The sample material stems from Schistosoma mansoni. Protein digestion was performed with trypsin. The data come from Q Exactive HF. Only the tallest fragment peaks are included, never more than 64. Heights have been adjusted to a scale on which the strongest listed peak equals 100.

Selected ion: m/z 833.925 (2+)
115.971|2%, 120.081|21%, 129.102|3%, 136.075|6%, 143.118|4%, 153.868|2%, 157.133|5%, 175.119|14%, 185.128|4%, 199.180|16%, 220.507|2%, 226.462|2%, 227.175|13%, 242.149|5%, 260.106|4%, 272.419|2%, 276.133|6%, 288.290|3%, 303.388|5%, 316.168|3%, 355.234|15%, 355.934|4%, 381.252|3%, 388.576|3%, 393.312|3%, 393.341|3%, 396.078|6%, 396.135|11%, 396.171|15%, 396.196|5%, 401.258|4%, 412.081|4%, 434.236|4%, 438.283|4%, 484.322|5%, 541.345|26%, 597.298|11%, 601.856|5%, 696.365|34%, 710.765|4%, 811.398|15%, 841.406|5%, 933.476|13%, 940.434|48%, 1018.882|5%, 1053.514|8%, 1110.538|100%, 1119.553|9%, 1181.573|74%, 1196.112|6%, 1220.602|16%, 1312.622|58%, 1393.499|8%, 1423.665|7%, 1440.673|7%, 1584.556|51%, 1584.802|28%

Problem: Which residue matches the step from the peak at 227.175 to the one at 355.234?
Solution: Gap: 128.059 | Match: glutamine (Q) | Residue mass: 128.059

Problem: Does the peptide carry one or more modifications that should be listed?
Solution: Negative.

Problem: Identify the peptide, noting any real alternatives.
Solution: LLQMAGIEDVYTSAR
Chance of being right: 0.99

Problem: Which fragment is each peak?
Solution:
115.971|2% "none", 120.081|21% "none", 129.102|3% "none", 136.075|6% "imm. Y", 143.118|4% "none", 153.868|2% "none", 157.133|5% "none", 175.119|14% "y1", 185.128|4% "none", 199.180|16% "a2", 220.507|2% "none", 226.462|2% "none", 227.175|13% "b2", 242.149|5% "int. LQ", 260.106|4% "int. QM", 272.419|2% "none", 276.133|6% "none", 288.290|3% "none", 303.388|5% "none", 316.168|3% "none", 355.234|15% "b3", 355.934|4% "none", 381.252|3% "none", 388.576|3% "none", 393.312|3% "none", 393.341|3% "none", 396.078|6% "none", 396.135|11% "none", 396.171|15% "none", 396.196|5% "none", 401.258|4% "none", 412.081|4% "none", 434.236|4% "y4", 438.283|4% "none", 484.322|5% "none", 541.345|26% "none", 597.298|11% "y5", 601.856|5% "none", 696.365|34% "y6", 710.765|4% "none", 811.398|15% "y7", 841.406|5% "none", 933.476|13% "none", 940.434|48% "y8", 1018.882|5% "none", 1053.514|8% "y9", 1110.538|100% "y10", 1119.553|9% "none", 1181.573|74% "y11", 1196.112|6% "none", 1220.602|16% "none", 1312.622|58% "y12", 1393.499|8% "none", 1423.665|7% "none", 1440.673|7% "y13", 1584.556|51% "none", 1584.802|28% "none"

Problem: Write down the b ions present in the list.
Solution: b2 and b3.